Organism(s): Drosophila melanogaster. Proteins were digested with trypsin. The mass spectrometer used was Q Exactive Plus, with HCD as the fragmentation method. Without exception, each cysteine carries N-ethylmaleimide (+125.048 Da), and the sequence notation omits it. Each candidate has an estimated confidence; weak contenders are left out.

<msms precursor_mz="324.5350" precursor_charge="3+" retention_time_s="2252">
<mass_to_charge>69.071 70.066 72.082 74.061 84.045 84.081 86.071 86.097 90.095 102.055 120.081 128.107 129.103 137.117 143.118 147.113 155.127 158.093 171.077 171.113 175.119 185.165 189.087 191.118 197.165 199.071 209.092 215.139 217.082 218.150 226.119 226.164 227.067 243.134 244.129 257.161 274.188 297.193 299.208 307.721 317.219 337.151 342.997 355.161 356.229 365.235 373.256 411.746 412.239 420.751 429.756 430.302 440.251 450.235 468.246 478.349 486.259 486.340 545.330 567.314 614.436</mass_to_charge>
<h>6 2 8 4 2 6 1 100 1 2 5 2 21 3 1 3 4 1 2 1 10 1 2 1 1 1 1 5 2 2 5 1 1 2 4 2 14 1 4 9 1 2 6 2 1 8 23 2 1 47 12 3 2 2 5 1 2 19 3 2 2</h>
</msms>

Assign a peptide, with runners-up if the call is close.
IEDKLVVR
Confidence in the match: 0.99
Next best: none close

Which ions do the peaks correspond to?
72.082,immonium V
84.045,immonium E-18
84.081,immonium K-17
86.097,immonium L/I
102.055,immonium E
158.093,y1-17
175.119,y1
215.139,a2
243.134,b2
244.129,internal-DK
257.161,y2-17
274.188,y2
299.208,y5-17^2
307.721,y5^2
356.229,y3-17
365.235,y6^2
373.256,y3
420.751,y7-18^2
429.756,y7^2
468.246,b4-18
486.259,b4
486.340,y4
614.436,y5

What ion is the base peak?
The signal at m/z 86.097 is annotated immonium L/I: the immonium ion of leucine or isoleucine.

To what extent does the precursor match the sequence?
With a calculated m/z of 324.5343, the error comes to +2.1 ppm.

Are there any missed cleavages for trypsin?
1 missed: after K4.